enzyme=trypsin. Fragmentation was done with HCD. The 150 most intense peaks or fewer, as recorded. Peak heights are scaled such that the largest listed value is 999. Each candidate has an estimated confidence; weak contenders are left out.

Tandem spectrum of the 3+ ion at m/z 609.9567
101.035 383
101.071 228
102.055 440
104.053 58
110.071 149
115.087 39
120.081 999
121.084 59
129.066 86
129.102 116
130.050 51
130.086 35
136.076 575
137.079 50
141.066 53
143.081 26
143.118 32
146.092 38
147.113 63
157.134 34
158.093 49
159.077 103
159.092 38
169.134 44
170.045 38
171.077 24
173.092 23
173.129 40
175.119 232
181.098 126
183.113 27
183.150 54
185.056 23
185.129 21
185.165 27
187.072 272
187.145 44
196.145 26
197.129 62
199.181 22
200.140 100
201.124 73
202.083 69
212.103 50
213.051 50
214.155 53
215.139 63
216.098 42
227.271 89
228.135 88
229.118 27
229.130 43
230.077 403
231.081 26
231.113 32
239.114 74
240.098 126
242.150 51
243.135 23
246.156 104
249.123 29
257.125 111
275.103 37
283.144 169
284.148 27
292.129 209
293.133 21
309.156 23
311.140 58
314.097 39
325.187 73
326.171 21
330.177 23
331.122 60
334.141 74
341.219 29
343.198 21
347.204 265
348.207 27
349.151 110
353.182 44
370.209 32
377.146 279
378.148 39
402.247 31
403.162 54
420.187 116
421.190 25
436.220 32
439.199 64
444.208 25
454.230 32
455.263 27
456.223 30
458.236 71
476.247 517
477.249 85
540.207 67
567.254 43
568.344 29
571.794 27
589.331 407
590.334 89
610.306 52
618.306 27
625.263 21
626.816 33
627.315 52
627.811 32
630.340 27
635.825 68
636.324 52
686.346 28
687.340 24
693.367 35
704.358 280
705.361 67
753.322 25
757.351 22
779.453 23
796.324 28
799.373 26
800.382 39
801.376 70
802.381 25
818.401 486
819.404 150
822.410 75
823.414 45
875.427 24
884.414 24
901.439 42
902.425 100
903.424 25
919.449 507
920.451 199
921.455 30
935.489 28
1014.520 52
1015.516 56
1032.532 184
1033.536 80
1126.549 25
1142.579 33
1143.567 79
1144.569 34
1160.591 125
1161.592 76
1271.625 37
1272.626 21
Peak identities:
ion	m/z
immonium F	120.081
immonium Y	136.076
y4	476.247
y8	919.449
y7	818.401
immonium E	102.055
y5	589.331
b2	230.077
b1	101.035
y6	704.358
b3	377.146
y3	347.204
y1	175.119
immonium Q	101.071
int(YQ)	292.129
y8 13C	920.451
y9	1032.532
int(FY-CO)	283.144
y7 13C	819.404
y10	1160.591
int(YQQ)	420.187
int(QQ)	257.125
a3	349.151
y2	246.156
y8-NH3	902.425
y5 13C	590.334
y4 13C	477.249
y9 13C	1033.536
y10-NH3	1143.567
y10 13C	1161.592
int(DL-CO)	201.124
int(QLT-H2O)	325.187
y4-H2O	458.236
y7-NH3	801.376
a2	202.083
y11-H2O 2+	635.825
y6 13C	705.361
b4	540.207
int(FYQ)	439.199
int(LT)	215.139
int(LT-H2O)	197.129
immonium F 13C	121.084
int(FY)	311.140
y9-H2O 13C	1015.516
int(QL-CO)	214.155
y9-H2O	1014.520
y11-H2O 2+ 13C	636.324
int(QL)	242.150
immonium Y 13C	137.079
y1-NH3	158.093
int(LT-CO)	187.145
int(FYQQ)	567.254
y2-NH3	229.130
y8-H2O	901.439
int(TN)	216.098
b3 13C	378.148
y11-NH3	1271.625
y10-NH3 13C	1144.569
y10-H2O	1142.579
int(QQL)	370.209
y8 13C2	921.455
b6	796.324
y6-H2O	686.346
int(FY-CO) 13C	284.148
int(DL)	229.118
y10-H2O 2+	571.794
y3 13C	348.207
b2 13C	231.081
y8-NH3 13C	903.424
int(YQQ) 13C	421.190
y7-NH3 13C	802.381
int(LTND)	444.208
int(LE)	243.135
y3-NH3	330.177
int(TA)	173.092
y11-NH3 13C	1272.626
int(QLT)	343.198
int(YQ) 13C	293.133
Best match: [+43.0058]-GEFYQQLTNDLETAR (prob. 0.85)
Theoretical neutral mass: 1826.8435 Da | Neutral mass: 1826.848 Da